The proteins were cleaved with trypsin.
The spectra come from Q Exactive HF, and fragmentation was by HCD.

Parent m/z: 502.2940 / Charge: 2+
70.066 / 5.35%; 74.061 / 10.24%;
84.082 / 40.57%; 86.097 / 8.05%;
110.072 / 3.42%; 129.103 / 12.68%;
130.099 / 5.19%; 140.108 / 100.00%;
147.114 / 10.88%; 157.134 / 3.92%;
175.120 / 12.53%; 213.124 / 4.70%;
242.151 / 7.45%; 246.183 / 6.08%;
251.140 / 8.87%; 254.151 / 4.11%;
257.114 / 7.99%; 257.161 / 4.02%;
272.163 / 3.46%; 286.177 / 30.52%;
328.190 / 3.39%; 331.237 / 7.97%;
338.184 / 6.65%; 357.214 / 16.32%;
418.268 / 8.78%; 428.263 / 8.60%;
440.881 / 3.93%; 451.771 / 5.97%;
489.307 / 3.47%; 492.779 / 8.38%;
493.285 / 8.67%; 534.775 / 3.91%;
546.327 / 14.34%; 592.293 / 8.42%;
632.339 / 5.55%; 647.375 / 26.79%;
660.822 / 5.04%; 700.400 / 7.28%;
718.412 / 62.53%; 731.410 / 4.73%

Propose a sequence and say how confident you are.
TK(+56.03)ATGASK(+56.03)K
Confidence: probable, 90%

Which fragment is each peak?
- 74.061: a1
- 84.082: immonium K-NH3
- 129.103: y1-H2O
- 147.114: y1
- 254.151: int SK(+56.03)-H2O
- 272.163: int SK(+56.03)
- 286.177: b2
- 331.237: y2
- 357.214: b3
- 418.268: y3
- 451.771: y8++
- 489.307: y4
- 493.285: precursor-H2O++
- 546.327: y5
- 647.375: y6
- 700.400: y7-H2O
- 718.412: y7